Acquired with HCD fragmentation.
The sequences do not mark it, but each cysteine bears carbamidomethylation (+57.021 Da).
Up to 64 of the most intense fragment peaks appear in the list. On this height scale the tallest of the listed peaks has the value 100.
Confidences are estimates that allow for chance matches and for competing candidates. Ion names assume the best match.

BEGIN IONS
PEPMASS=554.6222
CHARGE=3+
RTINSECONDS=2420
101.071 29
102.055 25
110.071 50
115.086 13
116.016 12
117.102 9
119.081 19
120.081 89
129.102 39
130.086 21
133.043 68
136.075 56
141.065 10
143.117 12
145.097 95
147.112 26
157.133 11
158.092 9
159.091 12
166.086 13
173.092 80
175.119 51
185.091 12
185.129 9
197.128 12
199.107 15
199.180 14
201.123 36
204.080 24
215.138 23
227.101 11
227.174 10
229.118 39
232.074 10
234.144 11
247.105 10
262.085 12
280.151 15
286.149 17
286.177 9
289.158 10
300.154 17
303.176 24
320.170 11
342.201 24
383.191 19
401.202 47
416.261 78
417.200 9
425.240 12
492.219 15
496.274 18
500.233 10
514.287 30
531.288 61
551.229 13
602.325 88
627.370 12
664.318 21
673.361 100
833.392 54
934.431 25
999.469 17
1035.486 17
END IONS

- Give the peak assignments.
  175.119 y(1); 303.176 y(2); 416.261 y(3); 531.288 y(4); 602.325 y(5); 673.361 y(6); 833.392 y(7); 417.200 y(7)^2+; 934.431 y(8); 1035.486 y(9); 173.092 b(2); 286.177 b(3); 401.202 b(4); 514.287 b(5); 627.370 b(6); 158.092 y(1)-NH3; 286.149 y(2)-NH3; 383.191 b(4)-H2O; 496.274 b(5)-H2O; 145.097 a(2); 157.133 internal AI-CO; 185.129 internal AI; 197.128 internal LT-H2O; 199.180 internal IL-CO; 201.123 internal ID-CO; 204.080 internal CA-CO; 215.138 internal LT; 227.174 internal IL; 229.118 internal ID; 232.074 internal CA; 262.085 internal TC; 300.154 internal AID; 342.201 internal IDI; 101.071 imm(Q); 133.043 imm(C(cam))

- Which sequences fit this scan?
  1. TAIDILTTCAADIQR - 0.99

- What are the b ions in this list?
  b2, b3, b4, b5 and b6.

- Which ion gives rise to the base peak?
  The peak at m/z 673.361 is assigned to y(6), which represents the last 6 residues (AADIQR), charge 1+.

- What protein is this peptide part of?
  U5 small nuclear ribonucleoprotein 200 kDa helicase (SNRNP200, O75643), residues 1572 to 1586.